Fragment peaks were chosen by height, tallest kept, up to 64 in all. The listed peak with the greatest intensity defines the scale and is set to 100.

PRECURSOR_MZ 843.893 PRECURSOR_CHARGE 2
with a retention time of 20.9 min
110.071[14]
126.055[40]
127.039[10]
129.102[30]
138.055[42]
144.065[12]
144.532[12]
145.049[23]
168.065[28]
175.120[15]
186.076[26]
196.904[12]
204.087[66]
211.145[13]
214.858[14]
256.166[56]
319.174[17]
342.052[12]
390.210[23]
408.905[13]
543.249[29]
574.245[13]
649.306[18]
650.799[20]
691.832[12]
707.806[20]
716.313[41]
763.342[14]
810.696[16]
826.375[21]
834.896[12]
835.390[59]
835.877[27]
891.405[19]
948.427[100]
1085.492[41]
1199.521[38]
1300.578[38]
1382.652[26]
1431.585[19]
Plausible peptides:
1) AAIMTNHGQNC[+57.0215]VAGSR: 99%
Elemental formula: C66H111N25O23S2
Calculated mass: 1685.7726 Da
Intensity explained: 54%
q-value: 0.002
Measured neutral mass: 1685.771 Da
Cleavage: one end was not made by the enzyme
Fragment assignments: Imm-H (110.071), y1 (175.120), b3 (256.166), y3 (319.174), y4 (390.210), y10++ (543.249), y6 (649.306), y12++ (650.799), y13-NH3++ (707.806), y13++ (716.313), y7 (763.342), prec-H2O++ (834.896), prec-NH3++ (835.390), y8 (891.405), y9 (948.427), y10 (1085.492), y11 (1199.521), y12 (1300.578)

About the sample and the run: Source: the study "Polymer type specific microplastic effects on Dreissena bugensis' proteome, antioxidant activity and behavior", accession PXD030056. The sample derives from Dreissena rostriformis bugensis. Experimental condition: material: digestive gland. Proteins were subjected to digestion with trypsin. Note that the instrument was Q Exactive HF-X.